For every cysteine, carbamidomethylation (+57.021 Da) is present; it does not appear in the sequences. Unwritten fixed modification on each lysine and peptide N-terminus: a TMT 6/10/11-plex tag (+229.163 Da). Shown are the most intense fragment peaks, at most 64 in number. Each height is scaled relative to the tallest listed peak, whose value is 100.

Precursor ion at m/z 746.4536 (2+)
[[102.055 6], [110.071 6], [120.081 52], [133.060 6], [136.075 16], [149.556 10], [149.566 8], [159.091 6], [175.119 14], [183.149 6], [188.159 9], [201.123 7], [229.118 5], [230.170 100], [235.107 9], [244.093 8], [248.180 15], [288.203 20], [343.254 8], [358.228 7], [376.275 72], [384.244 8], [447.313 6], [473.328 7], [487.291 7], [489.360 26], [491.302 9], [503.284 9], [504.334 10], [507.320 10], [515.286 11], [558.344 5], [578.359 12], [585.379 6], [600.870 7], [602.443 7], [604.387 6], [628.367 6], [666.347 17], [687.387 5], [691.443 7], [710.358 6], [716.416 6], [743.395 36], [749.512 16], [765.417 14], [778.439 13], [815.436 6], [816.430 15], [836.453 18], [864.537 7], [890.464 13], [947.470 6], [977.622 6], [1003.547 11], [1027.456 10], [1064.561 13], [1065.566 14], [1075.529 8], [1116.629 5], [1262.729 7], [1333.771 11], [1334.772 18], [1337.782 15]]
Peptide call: PGMLDFILK - firm
Modifications: only the fixed ones
Elemental formula: C65[13C]8H120N12[15N]2O16S
Calculated monoisotopic mass: 1490.8937 Da
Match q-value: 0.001
Residues whose order the peaks leave open: P1-G2
Peak identities: 120.081 immonium F, 230.170 tag ion, 376.275 y_1, 384.244 b_2, 487.291 a_3, 489.360 y_2, 515.286 b_3, 602.443 y_3, 628.367 b_4, 743.395 b_5, 749.512 y_4, 864.537 y_5, 890.464 b_6, 977.622 y_6, 1003.547 b_7, 1116.629 b_8

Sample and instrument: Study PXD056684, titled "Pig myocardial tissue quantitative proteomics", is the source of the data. Origin (species): Sus scrofa domesticus. The sample: strain: Large White; material: myocardial tissue. The digestion used trypsin. Spectra were acquired by HCD fragmentation; the instrument was Orbitrap Fusion.